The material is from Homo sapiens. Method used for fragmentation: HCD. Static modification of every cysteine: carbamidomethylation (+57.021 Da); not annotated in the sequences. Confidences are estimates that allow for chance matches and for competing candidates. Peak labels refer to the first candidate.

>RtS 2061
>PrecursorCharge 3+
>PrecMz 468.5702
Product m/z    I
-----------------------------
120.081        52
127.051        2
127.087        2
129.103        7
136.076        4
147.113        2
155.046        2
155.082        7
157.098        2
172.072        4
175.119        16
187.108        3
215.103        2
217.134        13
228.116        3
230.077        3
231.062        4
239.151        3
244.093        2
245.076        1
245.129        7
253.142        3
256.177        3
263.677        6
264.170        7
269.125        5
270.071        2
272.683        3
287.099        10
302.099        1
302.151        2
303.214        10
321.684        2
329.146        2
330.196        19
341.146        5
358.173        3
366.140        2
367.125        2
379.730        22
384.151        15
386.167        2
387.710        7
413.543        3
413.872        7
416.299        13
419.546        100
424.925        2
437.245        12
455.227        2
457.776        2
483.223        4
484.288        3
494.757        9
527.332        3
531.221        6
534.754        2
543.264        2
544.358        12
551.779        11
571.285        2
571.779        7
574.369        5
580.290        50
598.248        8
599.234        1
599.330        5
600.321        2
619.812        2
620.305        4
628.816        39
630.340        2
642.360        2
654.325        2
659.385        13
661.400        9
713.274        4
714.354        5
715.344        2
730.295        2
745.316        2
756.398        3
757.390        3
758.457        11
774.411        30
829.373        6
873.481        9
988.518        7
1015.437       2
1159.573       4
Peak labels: [(120.081, "imm F"), (127.087, "internal-PG-CO"), (155.082, "internal-PG"), (172.072, "internal-GN"), (175.119, "y1"), (187.108, "internal-DV-CO"), (215.103, "internal-DV"), (217.134, "a2"), (230.077, "internal-ND"), (231.062, "internal-DD"), (244.093, "internal-DQ"), (245.129, "b2"), (264.170, "y4-NH3^2+"), (269.125, "internal-PGN"), (272.683, "y4^2+"), (287.099, "internal-GND"), (302.151, "b3"), (303.214, "y2"), (321.684, "y5-NH3^2+"), (329.146, "internal-NDV"), (330.196, "y5^2+"), (384.151, "internal-PGND"), (386.167, "internal-GNDV"), (387.710, "y6^2+"), (416.299, "y3"), (419.546, "y11^3+"), (437.245, "y7^2+"), (483.223, "internal-PGNDV"), (494.757, "y8^2+"), (527.332, "y4-NH3"), (531.221, "b5"), (543.264, "y9-NH3^2+"), (544.358, "y4"), (551.779, "y9^2+"), (571.285, "y10-H2O^2+"), (571.779, "y10-NH3^2+"), (580.290, "y10^2+"), (598.248, "internal-PGNDVD"), (619.812, "y11-H2O^2+"), (620.305, "y11-NH3^2+"), (628.816, "y11^2+"), (642.360, "y5-NH3"), (659.385, "y5"), (745.316, "b7"), (756.398, "y6-H2O"), (757.390, "y6-NH3"), (774.411, "y6"), (873.481, "y7"), (1159.573, "y10")]
Shortlist:
#1 FPGNDVDDQLKR [almost certain, 99%]
Calculated monoisotopic mass: 1402.6841 Da
Mass error: +3.3 ppm
Share of listed intensity explained: 78%
Protein's organism: Homo sapiens
Observed mass: 1402.689 Da